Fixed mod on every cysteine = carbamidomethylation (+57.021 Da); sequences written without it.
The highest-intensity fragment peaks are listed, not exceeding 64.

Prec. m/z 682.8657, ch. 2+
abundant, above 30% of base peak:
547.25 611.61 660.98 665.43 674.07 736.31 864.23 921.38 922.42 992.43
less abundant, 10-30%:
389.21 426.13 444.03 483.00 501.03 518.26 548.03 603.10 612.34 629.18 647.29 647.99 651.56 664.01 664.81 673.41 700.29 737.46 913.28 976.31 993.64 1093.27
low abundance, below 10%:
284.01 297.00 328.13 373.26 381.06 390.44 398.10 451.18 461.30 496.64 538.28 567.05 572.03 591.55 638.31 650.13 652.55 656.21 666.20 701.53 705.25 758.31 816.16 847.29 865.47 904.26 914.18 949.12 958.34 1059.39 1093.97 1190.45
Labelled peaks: 389.21 = y3 | 518.26 = y4 | 665.43 = y5 | 736.31 = y6 | 864.23 = y7 | 921.38 = y8 | 461.30 = y8^2 | 992.43 = y9 | 496.64 = y9^2 | 1093.27 = y10 | 547.25 = y10^2 | 611.61 = y11^2 | 373.26 = b4 | 444.03 = b5 | 501.03 = b6 | 629.18 = b7 | 700.29 = b8 | 976.31 = b10 | 1190.45 = b12 | 904.26 = y8-17 | 426.13 = b5-18 | 483.00 = b6-18 | 958.34 = b10-18 | 1059.39 = b11-18 | 647.29 = y12^2 or y5-18 | 674.07 = precursor-18^2 | 737.46 = y6+i | 922.42 = y8+i
Call: AAETAGKAFETIR
Confidence in the match: 99%
PTMs: none
Mass error: +5.3 ppm
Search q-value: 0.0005
Source protein: Methionine synthase (C8U37_12421, A0A2T5IBA8)
Protein's organism: Trichococcus patagoniensis
Precursor neutral mass: 1363.717 Da
Order not shown by the fragments: T11-I12

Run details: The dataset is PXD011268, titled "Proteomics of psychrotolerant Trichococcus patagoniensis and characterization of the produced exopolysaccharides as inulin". The analysed material came from Trichococcus patagoniensis. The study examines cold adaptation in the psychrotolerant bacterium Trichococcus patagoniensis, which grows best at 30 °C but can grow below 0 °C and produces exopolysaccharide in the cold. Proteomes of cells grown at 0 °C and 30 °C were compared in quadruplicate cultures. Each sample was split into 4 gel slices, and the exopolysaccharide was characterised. Cells lysed by French press; 40 µg protein run briefly on SDS gel, Coomassie stained, reduced and carbamidomethylated, cut into 4 slices, in-gel trypsin digestion; nanoLC–LTQ-Orbitrap XL MS/MS. Conditions of this sample: strain: DSM 18806T; material: cells; treatment: growth at 30 °C; extract: French press lysate, in-gel tryptic digest; fraction: gel slice a. Peptides were generated by digestion with trypsin. Precursor fragmentation: CID. Fragment m/z values are accurate only to about 0.5.